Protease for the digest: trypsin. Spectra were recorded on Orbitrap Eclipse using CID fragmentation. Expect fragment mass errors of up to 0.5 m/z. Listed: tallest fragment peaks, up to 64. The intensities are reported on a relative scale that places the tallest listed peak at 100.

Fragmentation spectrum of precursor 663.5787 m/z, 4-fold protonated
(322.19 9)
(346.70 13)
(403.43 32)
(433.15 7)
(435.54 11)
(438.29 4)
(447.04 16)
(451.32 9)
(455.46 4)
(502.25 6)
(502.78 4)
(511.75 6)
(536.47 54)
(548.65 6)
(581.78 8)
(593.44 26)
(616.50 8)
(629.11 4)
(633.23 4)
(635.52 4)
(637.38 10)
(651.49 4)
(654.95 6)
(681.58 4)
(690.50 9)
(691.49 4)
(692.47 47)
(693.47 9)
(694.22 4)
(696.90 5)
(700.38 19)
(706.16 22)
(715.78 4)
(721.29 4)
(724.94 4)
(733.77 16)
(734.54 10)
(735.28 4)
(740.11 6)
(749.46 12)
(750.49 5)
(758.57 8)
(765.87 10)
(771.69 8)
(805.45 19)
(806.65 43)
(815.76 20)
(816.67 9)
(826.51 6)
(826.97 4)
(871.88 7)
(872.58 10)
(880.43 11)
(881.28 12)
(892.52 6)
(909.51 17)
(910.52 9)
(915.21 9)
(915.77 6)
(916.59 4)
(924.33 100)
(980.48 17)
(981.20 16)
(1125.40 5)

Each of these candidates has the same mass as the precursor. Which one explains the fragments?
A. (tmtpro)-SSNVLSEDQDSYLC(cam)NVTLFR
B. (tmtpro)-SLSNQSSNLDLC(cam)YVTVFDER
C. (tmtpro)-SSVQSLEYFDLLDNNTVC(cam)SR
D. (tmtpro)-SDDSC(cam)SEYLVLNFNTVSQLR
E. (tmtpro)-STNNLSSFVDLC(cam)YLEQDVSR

It's A: (tmtpro)-SSNVLSEDQDSYLC(cam)NVTLFR. Matched b and y ions by option: 18 for A, 5 for B, 1 for C, 0 for D and 3 for E.

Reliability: 99%
Peak labels: y15^2 at 924.33, y4 at 536.47, b4 at 692.47, b12-18^2 at 806.65, b5^2 at 403.43, b3 at 593.44, b12^2 or y13^2 at 815.76, b5 at 805.45, y16^2 at 980.48, y7 at 909.51, b11^2 at 733.77, y6 at 749.46, y14^2 at 880.43, a2 at 451.32, y7 M+1 at 910.52, y15-18^2 at 915.21, y2 at 322.19, b10^2 at 690.50, b4 M+1 at 693.47, y12^2 at 758.57, y6 M+1 at 750.49, y5 at 635.52, y7^2 at 455.46, b11-18^2 at 724.94